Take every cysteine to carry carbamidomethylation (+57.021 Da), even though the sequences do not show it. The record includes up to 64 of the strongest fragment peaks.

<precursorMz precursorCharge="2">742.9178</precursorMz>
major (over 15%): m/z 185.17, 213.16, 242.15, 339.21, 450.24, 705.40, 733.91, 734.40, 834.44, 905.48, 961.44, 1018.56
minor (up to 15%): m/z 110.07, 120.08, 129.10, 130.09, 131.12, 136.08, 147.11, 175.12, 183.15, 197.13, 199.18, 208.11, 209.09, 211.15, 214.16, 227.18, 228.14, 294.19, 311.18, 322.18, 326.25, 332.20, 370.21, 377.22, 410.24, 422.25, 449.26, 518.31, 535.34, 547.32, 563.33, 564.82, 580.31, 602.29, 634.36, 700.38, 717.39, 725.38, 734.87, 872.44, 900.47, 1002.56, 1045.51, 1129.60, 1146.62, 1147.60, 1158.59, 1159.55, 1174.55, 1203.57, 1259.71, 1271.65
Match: QPIQIAEGTGITTR - 0.99
Modifications: none
Calculated mass: 1483.7995 Da
Error: +14.5 ppm
Share of listed intensity explained: 62%
Bond coverage: 9 of 13
From protein: Nuclear mitotic apparatus protein 1 (NUMA1, Q14980)
Measured neutral mass: 1483.821 Da
Peak identities: y1 at 175.12 | y3 at 377.22 | y5 at 547.32 | y7 at 705.40 | y8 at 834.44 | y9 at 905.48 | y10 at 1018.56 | y11 at 1146.62 | y12 at 1259.71 | b3 at 339.21 | y11-NH3 at 1129.60 | y11-H2O^2 at 564.82 | b2-H2O at 208.11 | b2-NH3 at 209.09 | b3-NH3 at 322.18 | b4-H2O at 449.26 | b4-NH3 at 450.24 | b5-NH3 at 563.33 | b6-NH3 at 634.36 | p-H2O^2 at 733.91 | p-NH3^2 at 734.40 | int. PI-CO at 183.15 | int. PI at 211.15 | int. IQ at 242.15

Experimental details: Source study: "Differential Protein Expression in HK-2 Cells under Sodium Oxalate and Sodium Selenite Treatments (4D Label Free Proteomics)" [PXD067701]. Taxonomy: Homo sapiens. Sample details: strain: HK-2; material: cells. Protease for the digest: trypsin. The fragmentation method was HCD, and the measurements were made on Q Exactive.